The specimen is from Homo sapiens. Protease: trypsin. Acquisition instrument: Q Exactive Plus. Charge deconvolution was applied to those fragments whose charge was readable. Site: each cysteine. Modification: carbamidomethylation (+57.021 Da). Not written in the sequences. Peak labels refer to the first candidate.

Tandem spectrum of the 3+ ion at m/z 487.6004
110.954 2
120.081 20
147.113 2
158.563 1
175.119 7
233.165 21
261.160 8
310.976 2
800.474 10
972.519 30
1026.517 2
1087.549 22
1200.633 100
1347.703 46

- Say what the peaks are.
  [(120.081, "F immonium"), (175.119, "y(1)"), (233.165, "a(2)"), (261.160, "b(2)"), (800.474, "y(6)"), (972.519, "y(8)"), (1087.549, "y(9)"), (1200.633, "y(10)"), (1347.703, "y(11)")]

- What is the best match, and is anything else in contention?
  LFLDGDILRQDR
Match probability: 99%
Next best: none in contention

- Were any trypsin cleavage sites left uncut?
  1 missed, following R9.